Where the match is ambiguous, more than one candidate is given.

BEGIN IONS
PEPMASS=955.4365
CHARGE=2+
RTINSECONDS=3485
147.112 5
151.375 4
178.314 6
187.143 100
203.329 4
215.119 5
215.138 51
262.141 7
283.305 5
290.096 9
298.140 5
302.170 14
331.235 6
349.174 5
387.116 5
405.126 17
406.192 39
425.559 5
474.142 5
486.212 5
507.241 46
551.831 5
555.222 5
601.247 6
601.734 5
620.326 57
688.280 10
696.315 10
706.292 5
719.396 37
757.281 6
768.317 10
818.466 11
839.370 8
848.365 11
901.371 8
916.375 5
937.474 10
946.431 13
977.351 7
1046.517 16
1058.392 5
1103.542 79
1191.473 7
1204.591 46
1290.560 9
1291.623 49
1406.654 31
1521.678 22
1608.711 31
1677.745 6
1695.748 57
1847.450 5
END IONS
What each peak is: 147.112 [y1 +K], 262.141 [y2 +D], 349.174 [y3 +S], 406.192 [y4 +G], 507.241 [y5 +T], 620.326 [y6 +L], 719.396 [y7 +V], 818.466 [y8 +V], 1046.517 [y9 +C(+125.05)], 1103.542 [y10 +G], 1204.591 [y11 +T], 1291.623 [y12 +S], 1406.654 [y13 +D], 1521.678 [y14 +D], 1608.711 [y15 +S], 1695.748 [y16 +S], 848.365 [y16++], 215.138 [b2 +TL], 302.170 [b3 +S], 706.292 [b7], 1191.473 [b11], 1290.560 [b12 +V], 1677.745 [y16-H2O], 839.370 [y16-H2O++], 486.212 [b5-H2O], 601.247 [b6-H2O], 688.280 [b7-H2O], 187.143 [a2], 946.431 [precursor-H2O++], 405.126 [int SSDD]
Ranking:
1. TLSSDDSTGC(+125.05)VVLTGSDK	confident
Calculated mass: 1908.8623 Da; Intensity explained: 85%; Organism: Rhodotorula toruloides; Neutral mass: 1908.858 Da; Stretches of unproven order: T1-L2

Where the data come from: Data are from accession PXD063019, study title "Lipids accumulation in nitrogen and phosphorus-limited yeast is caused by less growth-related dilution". The study's record names Yarrowia lipolytica and Rhodotorula toruloides. The sample: strain: IFO0880; material: cells; method: label-free data-dependent acquisition, Orbitrap Fusion Lumos. Proteins were subjected to digestion with trypsin. These are HCD spectra.